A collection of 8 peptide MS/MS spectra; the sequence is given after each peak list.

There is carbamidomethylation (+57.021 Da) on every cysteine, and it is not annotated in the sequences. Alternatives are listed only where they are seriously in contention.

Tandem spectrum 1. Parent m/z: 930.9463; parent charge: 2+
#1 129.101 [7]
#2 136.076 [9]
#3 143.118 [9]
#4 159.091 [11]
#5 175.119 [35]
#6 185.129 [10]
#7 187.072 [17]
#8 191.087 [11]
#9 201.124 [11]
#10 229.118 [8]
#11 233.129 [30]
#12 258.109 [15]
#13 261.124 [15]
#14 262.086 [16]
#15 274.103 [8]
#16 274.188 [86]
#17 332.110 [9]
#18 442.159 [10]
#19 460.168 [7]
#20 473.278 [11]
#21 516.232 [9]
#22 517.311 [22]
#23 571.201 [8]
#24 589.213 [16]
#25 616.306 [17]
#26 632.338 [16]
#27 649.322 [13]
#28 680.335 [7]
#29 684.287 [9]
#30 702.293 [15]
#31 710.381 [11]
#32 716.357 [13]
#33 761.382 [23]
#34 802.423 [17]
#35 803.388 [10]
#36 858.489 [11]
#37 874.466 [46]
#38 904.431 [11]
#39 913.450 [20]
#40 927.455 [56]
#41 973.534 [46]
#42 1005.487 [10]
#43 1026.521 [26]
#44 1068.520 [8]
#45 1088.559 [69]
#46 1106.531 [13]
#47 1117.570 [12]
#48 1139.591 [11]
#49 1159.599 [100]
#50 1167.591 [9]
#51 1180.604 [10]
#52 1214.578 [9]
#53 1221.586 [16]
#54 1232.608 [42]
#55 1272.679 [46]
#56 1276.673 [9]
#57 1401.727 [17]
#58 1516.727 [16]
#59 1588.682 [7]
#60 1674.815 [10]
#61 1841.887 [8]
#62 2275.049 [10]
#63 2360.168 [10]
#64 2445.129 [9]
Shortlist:
1. ADASDELADVLEDKDVR	99%
Mods: none | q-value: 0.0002 | Protein: Nucleoid-associated protein EspR (espR1, A0ABY3YTH2) | Protein positions: 109-125 | Observed mass: 1859.878 Da | Stretches of unproven order: A1-D2, S4-D5, K14-D15
Ion assignments: 175.119 y1 | 185.129 internal LA | 187.072 b2 | 258.109 b3 | 274.103 internal DAS | 274.188 y2 | 332.110 internal SDE | 442.159 b5-H2O | 460.168 b5 | 517.311 y4 | 571.201 b6-H2O | 589.213 b6 | 632.338 y5 | 684.287 b7-H2O | 702.293 b7 | 761.382 y6 | 874.466 y7 | 973.534 y8 | 1088.559 y9 | 1159.599 y10 | 1272.679 y11 | 1401.727 y12 | 1674.815 y15

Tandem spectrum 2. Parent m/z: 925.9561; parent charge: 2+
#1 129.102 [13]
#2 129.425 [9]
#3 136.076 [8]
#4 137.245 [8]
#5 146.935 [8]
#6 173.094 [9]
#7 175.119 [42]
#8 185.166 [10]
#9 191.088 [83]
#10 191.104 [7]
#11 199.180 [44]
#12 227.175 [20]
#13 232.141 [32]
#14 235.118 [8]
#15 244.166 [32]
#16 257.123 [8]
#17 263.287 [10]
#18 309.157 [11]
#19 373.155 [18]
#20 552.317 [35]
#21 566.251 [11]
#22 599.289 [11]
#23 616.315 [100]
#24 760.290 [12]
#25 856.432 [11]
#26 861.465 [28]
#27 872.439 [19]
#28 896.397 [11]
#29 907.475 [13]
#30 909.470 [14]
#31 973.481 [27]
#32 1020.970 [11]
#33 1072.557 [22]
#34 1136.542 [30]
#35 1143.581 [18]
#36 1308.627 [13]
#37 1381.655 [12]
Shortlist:
1. LIGDGSTAYTGAQPM(ox)QPK	90%
Mods: oxidation on M15 | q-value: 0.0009 | Protein: Lipoprotein (SRIMR7_17755, A0ABY3Z1L0) | Protein positions: 50-67 | Observed mass: 1849.898 Da | Stretches of unproven order: G3-S6, T7-A8, G11-Q13, P14-Q16, P17-K18
Ion assignments: 129.102 y1-H2O | 136.076 Y immonium | 199.180 a2 | 227.175 b2 | 244.166 y2 | 257.123 internal GAQ | 373.155 internal QPM(ox) | 552.317 y5-CH4SO | 599.289 y5-NH3 | 616.315 y5 | 872.439 y8 | 973.481 y9 | 1136.542 y10 | 1143.581 y11-CH4SO | 1308.627 y12

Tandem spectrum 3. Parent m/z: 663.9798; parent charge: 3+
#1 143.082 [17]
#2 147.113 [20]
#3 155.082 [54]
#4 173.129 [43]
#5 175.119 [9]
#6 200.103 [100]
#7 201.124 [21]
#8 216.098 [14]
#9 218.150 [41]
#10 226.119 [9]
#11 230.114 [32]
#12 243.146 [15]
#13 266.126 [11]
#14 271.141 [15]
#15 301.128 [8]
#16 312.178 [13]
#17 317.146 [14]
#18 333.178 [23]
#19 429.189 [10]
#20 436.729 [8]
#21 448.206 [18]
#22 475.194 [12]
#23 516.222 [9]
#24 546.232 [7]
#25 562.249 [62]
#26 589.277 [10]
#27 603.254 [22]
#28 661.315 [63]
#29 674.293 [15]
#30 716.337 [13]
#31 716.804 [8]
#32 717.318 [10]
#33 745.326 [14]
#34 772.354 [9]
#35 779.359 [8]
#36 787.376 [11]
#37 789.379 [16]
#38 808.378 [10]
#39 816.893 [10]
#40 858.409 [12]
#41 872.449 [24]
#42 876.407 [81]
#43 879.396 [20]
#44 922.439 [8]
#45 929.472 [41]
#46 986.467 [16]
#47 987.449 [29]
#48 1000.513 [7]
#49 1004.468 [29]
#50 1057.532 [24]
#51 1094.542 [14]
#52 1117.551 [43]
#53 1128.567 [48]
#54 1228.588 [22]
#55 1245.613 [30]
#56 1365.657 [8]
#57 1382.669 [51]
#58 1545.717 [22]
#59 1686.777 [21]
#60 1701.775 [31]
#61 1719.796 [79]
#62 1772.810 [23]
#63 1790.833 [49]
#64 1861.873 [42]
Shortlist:
1. GAAASSYHQLQSQVNDDAK	99%
Mods: none | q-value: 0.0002 | Protein: ESAT-6-like protein (SRIMR7_10670, A0ABY3YXV3) | Protein positions: 35-53 | Observed mass: 1988.918 Da | Stretches of unproven order: G1-A2, S6-Y7
Ion assignments: 143.082 internal AA | 147.113 y1 | 200.103 b3 | 201.124 y2-NH3 | 216.098 internal QS | 218.150 y2 | 230.114 internal AAS | 243.146 a4 | 266.126 internal HQ | 271.141 b4 | 301.128 internal YH | 317.146 internal AASS | 333.178 y3 | 429.189 internal YHQ | 448.206 y4 | 475.194 internal SSYH | 516.222 internal SYHQ | 562.249 y5 | 661.315 y6 | 745.326 b8 | 772.354 y7-NH3 | 789.379 y7 | 808.378 y14-NH3^2+ | 816.893 y14^2+ | 876.407 y8 | 922.439 y17-H2O^2+ | 986.467 b10 | 987.449 y9-NH3 | 1004.468 y9 | 1117.551 y10 | 1228.588 y11-NH3 | 1245.613 y11 | 1382.669 y12 | 1701.775 y15-H2O | 1719.796 y15 | 1790.833 y16 | 1861.873 y17

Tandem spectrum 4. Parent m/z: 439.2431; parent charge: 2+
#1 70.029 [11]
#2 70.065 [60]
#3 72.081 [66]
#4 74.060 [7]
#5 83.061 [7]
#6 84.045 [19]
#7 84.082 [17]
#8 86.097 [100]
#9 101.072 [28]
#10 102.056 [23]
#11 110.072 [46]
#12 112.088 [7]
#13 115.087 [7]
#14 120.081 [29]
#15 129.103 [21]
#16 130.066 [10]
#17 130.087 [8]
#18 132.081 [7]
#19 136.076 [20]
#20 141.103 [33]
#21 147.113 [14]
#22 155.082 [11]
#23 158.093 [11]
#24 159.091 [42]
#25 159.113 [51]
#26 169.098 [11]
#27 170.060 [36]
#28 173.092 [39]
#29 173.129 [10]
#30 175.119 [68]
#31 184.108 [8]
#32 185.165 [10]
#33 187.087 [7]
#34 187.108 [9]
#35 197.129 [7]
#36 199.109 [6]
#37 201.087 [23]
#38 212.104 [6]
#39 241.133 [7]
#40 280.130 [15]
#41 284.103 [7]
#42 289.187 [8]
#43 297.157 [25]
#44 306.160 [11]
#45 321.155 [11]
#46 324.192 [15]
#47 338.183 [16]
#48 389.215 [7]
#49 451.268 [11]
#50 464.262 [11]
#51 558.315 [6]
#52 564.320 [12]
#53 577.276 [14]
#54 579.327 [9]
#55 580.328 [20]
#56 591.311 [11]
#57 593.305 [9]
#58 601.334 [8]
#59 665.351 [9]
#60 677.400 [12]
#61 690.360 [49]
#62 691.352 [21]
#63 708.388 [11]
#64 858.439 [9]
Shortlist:
1. AELFQAAK	98%
Mods: none | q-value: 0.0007 | Protein: Chaperone protein DnaJ (dnaJ1, A0ABY3Z2T2) | Protein positions: 382-389 | Observed mass: 876.472 Da | Stretches of unproven order: A1-E2, F4-Q5
Ion assignments: 84.045 E-H2O immonium | 84.082 K-NH3 immonium | 86.097 L/I immonium | 101.072 Q immonium | 102.056 E immonium | 120.081 F immonium | 129.103 y1-H2O | 130.087 y1-NH3 | 147.113 y1 | 173.092 a2 | 201.087 b2 | 289.187 y3 | 564.320 y5 | 677.400 y6

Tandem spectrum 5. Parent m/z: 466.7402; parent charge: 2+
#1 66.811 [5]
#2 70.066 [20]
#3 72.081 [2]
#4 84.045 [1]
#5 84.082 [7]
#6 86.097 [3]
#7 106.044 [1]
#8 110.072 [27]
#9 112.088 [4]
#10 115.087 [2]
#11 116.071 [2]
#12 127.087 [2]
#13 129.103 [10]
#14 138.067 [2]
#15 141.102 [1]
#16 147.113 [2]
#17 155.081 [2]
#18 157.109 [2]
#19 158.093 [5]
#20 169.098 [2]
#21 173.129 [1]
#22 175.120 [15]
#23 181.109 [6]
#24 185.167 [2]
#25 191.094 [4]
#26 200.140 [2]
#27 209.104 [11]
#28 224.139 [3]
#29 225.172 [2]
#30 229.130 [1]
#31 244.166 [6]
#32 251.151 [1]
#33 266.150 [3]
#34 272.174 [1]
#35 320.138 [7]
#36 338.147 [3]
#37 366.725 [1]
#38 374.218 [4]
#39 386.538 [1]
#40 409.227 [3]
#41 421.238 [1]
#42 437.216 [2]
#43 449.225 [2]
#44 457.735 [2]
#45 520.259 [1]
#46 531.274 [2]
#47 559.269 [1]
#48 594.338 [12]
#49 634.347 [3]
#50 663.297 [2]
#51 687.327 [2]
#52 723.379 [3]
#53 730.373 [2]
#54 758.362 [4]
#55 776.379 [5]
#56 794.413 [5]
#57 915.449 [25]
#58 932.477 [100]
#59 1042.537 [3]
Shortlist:
1. RLCEAGAR	90%
Mods: only the fixed ones | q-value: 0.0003 | Protein: DUF1266 domain-containing protein (SRIMR7_06845, A0ABY3YV02) | Protein positions: 15-22 | Observed mass: 931.466 Da | Stretches of unproven order: C3-E4, A5-G6
Ion assignments: 84.045 E-H2O immonium | 86.097 L/I immonium | 112.088 R-NH3 immonium | 157.109 y1-H2O | 158.093 y1-NH3 | 175.120 y1 | 229.130 y2-NH3 | 374.218 y4 | 457.735 parent-H2O^2+ | 531.274 a4 | 559.269 b4 | 663.297 y6 | 687.327 b6 | 730.373 a7 | 758.362 b7 | 776.379 y7 | 932.477 parent

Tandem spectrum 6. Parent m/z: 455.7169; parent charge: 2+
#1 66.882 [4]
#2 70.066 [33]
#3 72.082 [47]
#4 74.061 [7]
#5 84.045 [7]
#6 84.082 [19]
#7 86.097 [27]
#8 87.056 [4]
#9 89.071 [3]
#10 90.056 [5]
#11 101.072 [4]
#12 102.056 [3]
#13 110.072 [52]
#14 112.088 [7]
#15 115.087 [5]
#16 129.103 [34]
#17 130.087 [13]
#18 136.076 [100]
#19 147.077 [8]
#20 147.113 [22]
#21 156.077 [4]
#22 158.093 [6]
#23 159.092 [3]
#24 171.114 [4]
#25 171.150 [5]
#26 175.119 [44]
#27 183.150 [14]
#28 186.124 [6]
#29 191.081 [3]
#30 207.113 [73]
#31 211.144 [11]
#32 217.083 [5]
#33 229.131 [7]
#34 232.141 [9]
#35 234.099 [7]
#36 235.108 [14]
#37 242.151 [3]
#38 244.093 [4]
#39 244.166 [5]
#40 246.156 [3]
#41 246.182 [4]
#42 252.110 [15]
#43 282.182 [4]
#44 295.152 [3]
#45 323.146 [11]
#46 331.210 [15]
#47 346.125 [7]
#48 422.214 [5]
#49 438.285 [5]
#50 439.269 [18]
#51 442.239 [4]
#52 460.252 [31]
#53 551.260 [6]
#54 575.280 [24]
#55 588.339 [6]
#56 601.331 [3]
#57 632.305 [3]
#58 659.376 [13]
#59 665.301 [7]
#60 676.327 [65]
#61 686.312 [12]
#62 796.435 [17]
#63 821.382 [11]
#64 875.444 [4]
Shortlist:
1. AYTDEVGR	99%
Mods: none | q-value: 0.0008 | Protein: Trehalose-phosphate synthase (otsA, A0ABY3Z2D3) | Protein positions: 344-351 | Observed mass: 909.419 Da | Stretches of unproven order: A1-Y2
Ion assignments: 72.082 V immonium | 74.061 T immonium | 84.045 E-H2O immonium | 102.056 E immonium | 112.088 R-NH3 immonium | 136.076 Y immonium | 158.093 y1-NH3 | 175.119 y1 | 207.113 a2 | 217.083 internal TD | 232.141 y2 | 235.108 b2 | 331.210 y3 | 346.125 internal TDE | 442.239 y4-H2O | 460.252 y4 | 575.280 y5 | 676.327 y6 | 821.382 y7-H2O

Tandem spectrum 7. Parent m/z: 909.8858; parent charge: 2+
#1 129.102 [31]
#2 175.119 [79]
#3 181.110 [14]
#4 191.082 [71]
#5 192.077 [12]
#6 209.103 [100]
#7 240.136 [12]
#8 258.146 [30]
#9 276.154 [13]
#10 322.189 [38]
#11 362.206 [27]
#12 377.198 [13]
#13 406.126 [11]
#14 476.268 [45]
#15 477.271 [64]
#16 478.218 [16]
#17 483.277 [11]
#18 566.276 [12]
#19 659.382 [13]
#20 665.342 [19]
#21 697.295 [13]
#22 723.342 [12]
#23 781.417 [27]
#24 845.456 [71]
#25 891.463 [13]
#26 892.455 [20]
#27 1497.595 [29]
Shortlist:
1. AHLDMEAGCQEVSDEK	90%
Mods: only the fixed ones | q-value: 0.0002 | Protein: Transcriptional regulator YwtF (ywtF3, A0ABY3Z4S5) | Protein positions: 268-283 | Observed mass: 1817.757 Da | Stretches of unproven order: A1-H2, D4-E6, A7-V12, S13-D14, E15-K16
Ion assignments: 129.102 y1-H2O | 181.110 a2 | 209.103 b2 | 258.146 y2-H2O | 276.154 y2 | 322.189 b3 | 478.218 y4 | 697.295 b6 | 1497.595 y13

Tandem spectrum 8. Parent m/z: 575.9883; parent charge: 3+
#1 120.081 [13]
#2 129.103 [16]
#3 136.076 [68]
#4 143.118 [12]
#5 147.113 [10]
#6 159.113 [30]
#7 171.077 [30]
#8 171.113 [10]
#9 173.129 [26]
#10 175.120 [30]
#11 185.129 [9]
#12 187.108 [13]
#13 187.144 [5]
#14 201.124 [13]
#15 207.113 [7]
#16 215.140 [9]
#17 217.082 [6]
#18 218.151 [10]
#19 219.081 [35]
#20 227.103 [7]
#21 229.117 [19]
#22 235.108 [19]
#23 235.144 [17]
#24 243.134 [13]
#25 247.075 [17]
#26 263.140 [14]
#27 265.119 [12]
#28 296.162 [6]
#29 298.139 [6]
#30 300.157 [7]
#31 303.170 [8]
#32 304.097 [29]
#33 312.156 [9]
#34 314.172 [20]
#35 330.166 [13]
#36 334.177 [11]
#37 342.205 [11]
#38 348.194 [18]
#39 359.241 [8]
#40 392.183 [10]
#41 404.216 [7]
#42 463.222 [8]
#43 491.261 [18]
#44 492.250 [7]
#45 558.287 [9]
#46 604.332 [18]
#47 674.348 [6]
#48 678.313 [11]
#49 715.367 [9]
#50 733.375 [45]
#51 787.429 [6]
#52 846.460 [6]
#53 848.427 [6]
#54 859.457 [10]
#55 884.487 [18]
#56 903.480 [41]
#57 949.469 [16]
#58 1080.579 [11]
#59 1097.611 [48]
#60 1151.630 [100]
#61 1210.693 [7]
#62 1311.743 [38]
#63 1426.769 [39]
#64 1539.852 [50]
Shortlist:
1. SVIDTIPTGRPVSVER	90%
Mods: none | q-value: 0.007 | Protein: D-glycero-alpha-D-manno-heptose 1-phosphate guanylyltransferase (hddC1, A0ABY3Z569) | Protein positions: 184-199 | Observed mass: 1724.943 Da | Stretches of unproven order: S1-V2, P7-E15
Ion assignments: 159.113 a2 | 175.120 y1 | 187.108 b2 | 312.156 internal IDT-H2O | 330.166 internal IDT | 1080.579 y10-NH3 | 1097.611 y10 | 1210.693 y11 | 1311.743 y12 | 1426.769 y13 | 1539.852 y14

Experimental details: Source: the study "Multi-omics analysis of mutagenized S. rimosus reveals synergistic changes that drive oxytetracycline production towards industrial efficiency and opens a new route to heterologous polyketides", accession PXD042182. Taxon: Streptomyces rimosus subsp. rimosus. The peptides result from digestion with trypsin. Instrument of acquisition: Q Exactive HF. Fragment peaks have been charge-reduced to 1+ wherever their charge could be determined.